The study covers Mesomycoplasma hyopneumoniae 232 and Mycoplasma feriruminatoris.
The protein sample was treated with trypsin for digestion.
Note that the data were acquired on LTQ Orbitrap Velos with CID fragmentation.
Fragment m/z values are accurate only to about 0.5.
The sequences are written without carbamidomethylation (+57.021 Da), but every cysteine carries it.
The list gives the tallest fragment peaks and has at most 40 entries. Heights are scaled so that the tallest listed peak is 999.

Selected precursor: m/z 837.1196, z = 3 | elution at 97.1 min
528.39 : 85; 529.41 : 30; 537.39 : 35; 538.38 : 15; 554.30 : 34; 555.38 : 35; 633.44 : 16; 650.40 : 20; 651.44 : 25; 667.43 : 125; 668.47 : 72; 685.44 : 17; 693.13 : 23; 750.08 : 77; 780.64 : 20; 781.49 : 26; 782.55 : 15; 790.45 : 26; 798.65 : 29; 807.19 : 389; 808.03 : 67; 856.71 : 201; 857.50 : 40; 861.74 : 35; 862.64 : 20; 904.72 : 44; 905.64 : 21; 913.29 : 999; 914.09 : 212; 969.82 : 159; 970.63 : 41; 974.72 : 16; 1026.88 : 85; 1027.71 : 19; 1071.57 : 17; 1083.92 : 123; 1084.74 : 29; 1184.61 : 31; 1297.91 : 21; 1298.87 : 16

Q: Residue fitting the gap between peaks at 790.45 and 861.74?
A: The separation is 71.29, consistent with alanine (A) at residue mass 71.04.

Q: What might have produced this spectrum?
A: ETINNILVNNPAEILAFDQPRK, 0.99

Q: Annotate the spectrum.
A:
* 528.39 = y4
* 790.45 = y6 +FD
* 861.74 = y7 +A
* 974.72 = y8 +L
* 693.13 = y12++
* 750.08 = y13++ +N
* 807.19 = y14++ +N
* 856.71 = y15++ +V
* 913.29 = y16++ +L
* 969.82 = y17++ +I
* 1026.88 = y18++ +N
* 1083.92 = y19++ +N
* 685.44 = b6
* 554.30 = b5-H2O
* 555.38 = b5-NH3
* 667.43 = b6-H2O
* 780.64 = b7-H2O
* 781.49 = b7-NH3
* 529.41 = y4 isotope
* 782.55 = b7-NH3 isotope
* 862.64 = y7 isotope

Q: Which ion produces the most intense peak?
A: The signal at m/z 913.29 corresponds to y16++, namely the last 16 residues (LVNNPAEILAFDQPRK), charge 2+.

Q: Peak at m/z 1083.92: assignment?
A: The signal at m/z 1083.92 corresponds to y19++, namely the last 19 residues (NNILVNNPAEILAFDQPRK), charge 2+.

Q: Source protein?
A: Phosphotriesterase-related protein (mhp389, Q600R5, Mesomycoplasma hyopneumoniae), residues 310 to 331.

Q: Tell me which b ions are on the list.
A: b6.